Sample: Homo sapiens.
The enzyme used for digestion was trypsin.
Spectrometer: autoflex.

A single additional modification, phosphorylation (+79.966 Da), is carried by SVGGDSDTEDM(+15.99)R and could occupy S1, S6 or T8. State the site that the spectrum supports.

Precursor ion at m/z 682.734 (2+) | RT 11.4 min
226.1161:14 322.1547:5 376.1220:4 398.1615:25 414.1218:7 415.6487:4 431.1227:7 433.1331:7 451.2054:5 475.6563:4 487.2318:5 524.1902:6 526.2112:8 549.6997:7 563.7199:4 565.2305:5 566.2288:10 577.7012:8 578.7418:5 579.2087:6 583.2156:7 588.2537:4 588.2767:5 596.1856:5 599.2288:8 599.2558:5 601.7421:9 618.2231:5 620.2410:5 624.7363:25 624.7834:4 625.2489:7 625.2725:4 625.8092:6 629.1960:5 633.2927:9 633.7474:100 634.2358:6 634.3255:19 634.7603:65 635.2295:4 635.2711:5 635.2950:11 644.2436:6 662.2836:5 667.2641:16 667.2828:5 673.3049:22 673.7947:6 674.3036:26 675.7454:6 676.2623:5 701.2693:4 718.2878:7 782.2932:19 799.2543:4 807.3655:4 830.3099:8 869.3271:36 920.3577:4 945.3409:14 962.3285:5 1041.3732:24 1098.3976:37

The evidence from y7 at 869.3271, y9 at 1041.3732 and y10 at 1098.3976 fits S1 and not S6. The site that agrees with y7 at 869.3271, y9 at 1041.3732 and y10 at 1098.3976 is S1 and not T8. site: S1 | peptide: S(+79.97)VGGDSDTEDM(+15.99)R.

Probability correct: 99%
What each peak is: 226.1161 b3-H3PO4; 322.1547 y2; 398.1615 b5-H3PO4; 549.6997 y10++; 566.2288 y4; 599.2288 y11++; 633.7474 precursor-H3PO4++; 667.2641 y5; 701.2693 b8-H3PO4; 782.2932 y6; 799.2543 b8; 830.3099 b9-H3PO4; 869.3271 y7; 920.3577 y8-CH4SO; 945.3409 b10-H3PO4; 1041.3732 y9; 1098.3976 y10